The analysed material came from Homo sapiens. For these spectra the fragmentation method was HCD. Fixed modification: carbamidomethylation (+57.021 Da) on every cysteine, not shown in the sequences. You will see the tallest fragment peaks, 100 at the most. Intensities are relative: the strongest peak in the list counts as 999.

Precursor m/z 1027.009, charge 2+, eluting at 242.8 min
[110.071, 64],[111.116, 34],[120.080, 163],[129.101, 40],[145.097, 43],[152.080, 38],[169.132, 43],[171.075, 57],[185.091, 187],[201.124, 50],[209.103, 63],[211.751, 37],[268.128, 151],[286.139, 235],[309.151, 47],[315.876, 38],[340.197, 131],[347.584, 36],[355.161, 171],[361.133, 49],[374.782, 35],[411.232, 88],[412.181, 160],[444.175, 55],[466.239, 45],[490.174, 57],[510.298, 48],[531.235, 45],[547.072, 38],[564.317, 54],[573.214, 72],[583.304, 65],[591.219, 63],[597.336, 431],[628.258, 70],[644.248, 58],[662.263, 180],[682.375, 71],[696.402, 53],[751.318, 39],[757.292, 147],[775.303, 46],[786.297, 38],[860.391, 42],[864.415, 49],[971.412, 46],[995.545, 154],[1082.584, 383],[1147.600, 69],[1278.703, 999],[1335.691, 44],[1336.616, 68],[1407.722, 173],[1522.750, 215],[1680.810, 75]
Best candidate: (ac)-AATSGTDEPVSGELVSVAHAL
Probability correct: 0.99
Modified residues: acetylation on the N-terminus
Calculated mass: 2052.0011 Da
Intensity explained: 71%
Backbone bonds with an ion: 13 of 20
Source protein: Protein PBDC1 (PBDC1, Q9BVG4)
Protein positions: 2-22
Residues whose order the peaks leave open: A1-A2, G5-T6, P9-V10, G12-L14, H19-L21
Fragment ions: 340.197 [y3]; 411.232 [y4]; 510.298 [y5]; 597.336 [y6]; 696.402 [y7]; 995.545 [y10]; 1082.584 [y11]; 1278.703 [y13]; 1407.722 [y14]; 1522.750 [y15]; 1680.810 [y17]; 185.091 [b2]; 286.139 [b3]; 531.235 [b6]; 775.303 [b8]; 971.412 [b10]; 268.128 [b3-H2O]; 355.161 [b4-H2O]; 412.181 [b5-H2O]; 628.258 [b7-H2O]; 757.292 [b8-H2O]; 209.103 [int AH]; 361.133 [int SGTD]; 583.304 [int PVSGEL]; 110.071 [imm H]